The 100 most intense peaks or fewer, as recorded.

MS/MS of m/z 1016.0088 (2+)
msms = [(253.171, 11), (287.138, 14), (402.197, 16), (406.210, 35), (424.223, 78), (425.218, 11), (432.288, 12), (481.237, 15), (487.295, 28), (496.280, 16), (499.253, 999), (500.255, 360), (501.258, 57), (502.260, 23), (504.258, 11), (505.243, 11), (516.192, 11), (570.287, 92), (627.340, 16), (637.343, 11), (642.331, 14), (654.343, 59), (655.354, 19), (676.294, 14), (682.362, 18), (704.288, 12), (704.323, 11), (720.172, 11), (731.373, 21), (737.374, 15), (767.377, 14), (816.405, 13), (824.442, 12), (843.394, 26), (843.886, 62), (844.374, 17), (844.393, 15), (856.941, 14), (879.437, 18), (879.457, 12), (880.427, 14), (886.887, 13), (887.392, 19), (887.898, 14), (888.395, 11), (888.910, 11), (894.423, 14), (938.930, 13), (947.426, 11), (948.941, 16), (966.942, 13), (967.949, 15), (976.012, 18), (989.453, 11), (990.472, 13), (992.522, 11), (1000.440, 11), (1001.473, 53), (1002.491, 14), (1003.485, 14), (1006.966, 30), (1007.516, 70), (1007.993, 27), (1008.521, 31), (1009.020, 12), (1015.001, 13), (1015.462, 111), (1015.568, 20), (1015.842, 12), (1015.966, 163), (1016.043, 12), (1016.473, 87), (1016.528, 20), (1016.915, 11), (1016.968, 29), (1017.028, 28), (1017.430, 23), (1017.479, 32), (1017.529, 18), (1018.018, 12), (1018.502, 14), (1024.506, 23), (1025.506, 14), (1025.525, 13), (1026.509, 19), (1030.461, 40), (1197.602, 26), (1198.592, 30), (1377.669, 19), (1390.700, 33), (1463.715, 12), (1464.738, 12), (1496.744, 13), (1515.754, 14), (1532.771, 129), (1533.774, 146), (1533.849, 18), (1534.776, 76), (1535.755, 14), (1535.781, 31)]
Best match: LPSPTSAPQQPASQAAPPTQG - 90%
PTMs: none; Molecular formula: C87H139N25O31; From protein: Synapsin-1 (SYN1, P17600); Position in protein: 508-528; Species: Homo sapiens; Cleavage: one end was not made by the enzyme; Residues whose order the peaks leave open: L1-T5, S6-A7, P8-Q9, P11-Q14, P18-G21
Fragment ions: 402.197 = y4 | 499.253 = y5 | 570.287 = y6 | 1024.506 = y11 | 1377.669 = y14 | 1535.755 = y16 | 496.280 = b5 | 654.343 = b7 | 879.457 = b9 | 1007.516 = b10 | 1390.700 = b14 | 1532.771 = b16 | 287.138 = y3-18 | 481.237 = y5-18 | 990.472 = b10-17 | 1515.754 = b16-17 | 500.255 = y5 isotope | 501.258 = y5 2nd isotope | 502.260 = y5 3rd isotope | 1008.521 = b10 isotope | 1025.506 = y11 isotope | 1533.774 = b16 isotope | 1534.776 = b16 2nd isotope | 1535.781 = b16 3rd isotope

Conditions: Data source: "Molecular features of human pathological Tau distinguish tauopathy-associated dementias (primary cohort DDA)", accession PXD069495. organism=Homo sapiens. Sample details: material: cerebral cortex; clinical group: chronic traumatic encephalopathy; extract: sarkosyl-insoluble fraction. Proteins were proteolysed with trypsin. Which instrument? timsTOF Pro.